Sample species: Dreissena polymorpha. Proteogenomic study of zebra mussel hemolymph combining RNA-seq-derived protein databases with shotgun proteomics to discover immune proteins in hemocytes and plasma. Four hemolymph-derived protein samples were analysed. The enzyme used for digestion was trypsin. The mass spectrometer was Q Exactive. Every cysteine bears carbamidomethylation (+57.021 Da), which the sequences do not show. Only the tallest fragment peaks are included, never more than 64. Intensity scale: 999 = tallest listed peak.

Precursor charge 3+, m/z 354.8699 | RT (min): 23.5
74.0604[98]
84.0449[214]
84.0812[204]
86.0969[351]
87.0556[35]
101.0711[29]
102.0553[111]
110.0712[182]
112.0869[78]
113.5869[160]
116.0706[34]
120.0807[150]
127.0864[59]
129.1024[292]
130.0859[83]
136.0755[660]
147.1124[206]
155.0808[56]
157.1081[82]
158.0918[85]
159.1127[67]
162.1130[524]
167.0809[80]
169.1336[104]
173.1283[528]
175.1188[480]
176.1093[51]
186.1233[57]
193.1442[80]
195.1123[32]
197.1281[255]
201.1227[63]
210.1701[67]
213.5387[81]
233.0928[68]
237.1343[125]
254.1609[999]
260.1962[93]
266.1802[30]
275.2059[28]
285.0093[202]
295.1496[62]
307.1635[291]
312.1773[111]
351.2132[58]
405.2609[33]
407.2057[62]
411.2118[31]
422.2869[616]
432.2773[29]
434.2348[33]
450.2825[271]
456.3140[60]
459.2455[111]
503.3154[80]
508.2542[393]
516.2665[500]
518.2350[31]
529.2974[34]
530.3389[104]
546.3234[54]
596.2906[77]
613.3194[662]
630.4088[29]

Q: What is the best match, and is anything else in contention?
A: RPPVPGFHR (99%)

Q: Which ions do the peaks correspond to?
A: b2 254.16 | y5 613.32 | a4 422.29 | y4 516.27 | y1 175.12 | y5++ 307.16 | b4 450.28 | imm(H) 110.07 | imm(F) 120.08 | b2-NH3 237.13 | y3 459.25 | y2 312.18 | y1-NH3 158.09 | y1-H2O 157.11 | imm(R-NH3) 112.09 | y5-NH3 596.29 | y2-NH3 295.15 | b3 351.21 | b3++ 176.11

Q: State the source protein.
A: Uncharacterized protein (DPMN_091589, A0A9D4R041), residues 389 to 397.